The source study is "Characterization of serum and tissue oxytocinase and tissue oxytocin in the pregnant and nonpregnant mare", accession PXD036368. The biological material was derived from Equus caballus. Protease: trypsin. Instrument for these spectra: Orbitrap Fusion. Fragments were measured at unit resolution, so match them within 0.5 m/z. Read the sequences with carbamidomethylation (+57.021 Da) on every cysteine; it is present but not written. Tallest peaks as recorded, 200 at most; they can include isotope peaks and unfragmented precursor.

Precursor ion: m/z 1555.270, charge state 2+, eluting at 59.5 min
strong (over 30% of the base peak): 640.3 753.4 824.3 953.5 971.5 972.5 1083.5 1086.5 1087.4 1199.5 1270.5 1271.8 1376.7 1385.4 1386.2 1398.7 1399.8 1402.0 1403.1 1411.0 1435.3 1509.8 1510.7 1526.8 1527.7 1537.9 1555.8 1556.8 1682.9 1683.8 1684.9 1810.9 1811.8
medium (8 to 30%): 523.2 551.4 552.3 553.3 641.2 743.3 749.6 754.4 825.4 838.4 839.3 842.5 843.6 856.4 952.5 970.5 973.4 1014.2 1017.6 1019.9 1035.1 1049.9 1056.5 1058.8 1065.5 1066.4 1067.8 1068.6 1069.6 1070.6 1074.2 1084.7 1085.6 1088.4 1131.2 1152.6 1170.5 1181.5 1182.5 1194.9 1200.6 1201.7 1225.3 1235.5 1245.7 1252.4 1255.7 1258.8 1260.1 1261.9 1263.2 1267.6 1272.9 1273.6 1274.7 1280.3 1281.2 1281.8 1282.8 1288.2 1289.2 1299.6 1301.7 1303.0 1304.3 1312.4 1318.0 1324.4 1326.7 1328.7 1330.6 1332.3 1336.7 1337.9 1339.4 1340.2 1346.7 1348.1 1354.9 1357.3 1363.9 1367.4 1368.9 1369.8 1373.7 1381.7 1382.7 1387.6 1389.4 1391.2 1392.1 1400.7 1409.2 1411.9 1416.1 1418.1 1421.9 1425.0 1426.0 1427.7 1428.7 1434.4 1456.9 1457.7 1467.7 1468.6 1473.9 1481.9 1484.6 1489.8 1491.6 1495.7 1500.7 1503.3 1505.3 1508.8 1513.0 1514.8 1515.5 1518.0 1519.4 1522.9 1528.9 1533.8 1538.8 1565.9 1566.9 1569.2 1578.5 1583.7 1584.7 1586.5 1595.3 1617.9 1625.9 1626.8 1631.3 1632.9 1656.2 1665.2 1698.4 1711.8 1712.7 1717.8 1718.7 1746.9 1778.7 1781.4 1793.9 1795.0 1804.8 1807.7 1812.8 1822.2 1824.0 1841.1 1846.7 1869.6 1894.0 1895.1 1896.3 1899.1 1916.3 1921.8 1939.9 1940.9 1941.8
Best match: QLVGGISEADISEQGVQQALDFALSEYNK (99%)
Calculated mass: 3108.5251 Da | Matched intensity: 43% | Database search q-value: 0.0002 | From protein: Cystatin C (CST3, A0A3Q2I5T2) | Residues: 33-61 | Order not fixed by the main ion series: Q1-V3, G4-I6, S7-D10, G15-V16, E26-K29
Annotation: 553.3: y4, 640.3: y5, 753.4: y6, 824.3: y7, 971.5: y8, 1086.5: y9, 1199.5: y10, 1270.5: y11, 1398.7: y12, 1526.8: y13, 1682.9: y15, 1810.9: y16, 1939.9: y17, 1271.8: y23^2, 1385.4: y26^2, 970.5: b10, 1083.5: b11, 1170.5: b12, 1299.6: b13, 1427.7: b14, 1711.8: b17, 1381.7: y12-NH3, 1508.8: y13-H2O, 1509.8: y13-NH3, 1793.9: y16-NH3, 838.4: b9-NH3, 952.5: b10-H2O, 1065.5: b11-H2O, 1066.4: b11-NH3, 1152.6: b12-H2O, 1467.7: b15-NH3, 953.5: b10-NH3 or y8-H2O, 641.2: y5 13C, 754.4: y6 13C, 825.4: y7 13C, 839.3: b9-NH3 13C, 972.5: y8 13C, 1084.7: b11 13C, 1087.4: y9 13C, 1200.6: y10 13C, 1382.7: y12-NH3 13C, 1399.8: y12 13C, 1428.7: b14 13C, 1510.7: y13-NH3 13C, 1527.7: y13 13C, 1683.8: y15 13C, 1712.7: b17 13C, 1795.0: y16-NH3 13C, 1811.8: y16 13C, 1940.9: y17 13C